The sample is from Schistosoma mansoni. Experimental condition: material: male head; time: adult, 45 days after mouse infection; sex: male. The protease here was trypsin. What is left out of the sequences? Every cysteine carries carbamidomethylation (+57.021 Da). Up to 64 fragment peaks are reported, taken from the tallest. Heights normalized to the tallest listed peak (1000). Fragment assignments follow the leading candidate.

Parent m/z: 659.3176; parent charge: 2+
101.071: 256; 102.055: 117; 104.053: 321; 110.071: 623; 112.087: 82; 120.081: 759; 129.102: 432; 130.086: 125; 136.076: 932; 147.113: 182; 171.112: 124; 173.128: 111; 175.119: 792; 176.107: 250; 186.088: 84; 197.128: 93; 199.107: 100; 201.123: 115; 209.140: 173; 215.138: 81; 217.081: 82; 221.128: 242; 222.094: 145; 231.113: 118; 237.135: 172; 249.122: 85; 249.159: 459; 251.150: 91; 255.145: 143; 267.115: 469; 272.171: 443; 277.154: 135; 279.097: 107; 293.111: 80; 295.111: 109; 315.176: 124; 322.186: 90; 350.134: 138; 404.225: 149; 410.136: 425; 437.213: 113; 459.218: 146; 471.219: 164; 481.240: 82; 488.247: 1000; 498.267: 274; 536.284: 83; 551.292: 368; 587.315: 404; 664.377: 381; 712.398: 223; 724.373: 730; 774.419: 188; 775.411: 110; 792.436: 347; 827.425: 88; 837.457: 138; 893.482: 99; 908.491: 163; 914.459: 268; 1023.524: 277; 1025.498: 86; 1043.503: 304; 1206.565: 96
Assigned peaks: 488.247 -> y4; 136.076 -> imm(Y); 175.119 -> y1; 724.373 -> y6; 110.071 -> imm(H); 267.115 -> a2; 410.136 -> b3; 587.315 -> y5; 104.053 -> imm(M); 1023.524 -> y9; 209.140 -> HV-CO internal; 237.135 -> HV internal; 471.219 -> y4-NH3; 908.491 -> y8; 350.134 -> YDA internal; 837.457 -> y7; 171.112 -> PT-CO internal; 437.213 -> DALH internal; 295.111 -> b2; 279.097 -> YD internal; 199.107 -> PT internal; 197.128 -> VP internal; 251.150 -> LH internal; 322.186 -> ALH internal; 112.087 -> imm(R-NH3); 217.081 -> TD internal
Candidate: MYDALHVPTDR (prob. 99%)
Modified residues: none
Molecular formula: C57H88N16O18S
Calculated monoisotopic mass: 1316.6183 Da
Error: +1.8 ppm
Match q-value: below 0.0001
Source protein: UTP--glucose-1-phosphate uridylyltransferase (A0A3Q0KM39)
Organism: Schistosoma mansoni
Residues whose order the peaks leave open: M1-Y2, P8-D10